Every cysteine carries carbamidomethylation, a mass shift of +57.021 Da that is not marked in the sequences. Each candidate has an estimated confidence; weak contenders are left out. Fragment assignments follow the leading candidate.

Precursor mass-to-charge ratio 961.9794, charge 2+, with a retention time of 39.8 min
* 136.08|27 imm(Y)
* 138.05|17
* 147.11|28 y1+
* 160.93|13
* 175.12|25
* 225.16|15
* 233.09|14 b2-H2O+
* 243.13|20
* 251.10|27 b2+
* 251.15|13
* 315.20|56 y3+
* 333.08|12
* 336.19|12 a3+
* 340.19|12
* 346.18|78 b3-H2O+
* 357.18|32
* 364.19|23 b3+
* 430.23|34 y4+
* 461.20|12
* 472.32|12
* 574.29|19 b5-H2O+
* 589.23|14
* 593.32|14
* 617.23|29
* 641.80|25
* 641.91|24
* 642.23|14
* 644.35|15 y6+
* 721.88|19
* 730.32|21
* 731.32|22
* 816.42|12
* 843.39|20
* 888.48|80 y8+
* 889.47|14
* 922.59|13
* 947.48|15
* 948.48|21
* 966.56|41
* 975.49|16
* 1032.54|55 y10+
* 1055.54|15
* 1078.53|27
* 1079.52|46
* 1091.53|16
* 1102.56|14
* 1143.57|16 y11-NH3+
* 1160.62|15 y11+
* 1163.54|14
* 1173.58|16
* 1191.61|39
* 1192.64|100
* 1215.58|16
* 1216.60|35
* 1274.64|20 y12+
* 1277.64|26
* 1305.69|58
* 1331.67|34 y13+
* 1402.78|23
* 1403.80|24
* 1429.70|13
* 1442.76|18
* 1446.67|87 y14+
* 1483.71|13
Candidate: YSIIDGNQGSPFTIDPAK
Chance of being right: 0.99
PTMs: none
Monoisotopic mass: 1921.9422 Da
Error: +1.1 ppm
Cleavages seen: 12 of 17
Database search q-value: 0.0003
Order not shown by the fragments: Y1-S2, G9-S10, P11-F12, T13-I14, P16-A17

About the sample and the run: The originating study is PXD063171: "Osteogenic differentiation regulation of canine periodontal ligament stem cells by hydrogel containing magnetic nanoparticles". Organism: Canis lupus lupus. The sample: material: periodontal ligament stem cells. Digestion enzyme: trypsin. Spectra from Q Exactive.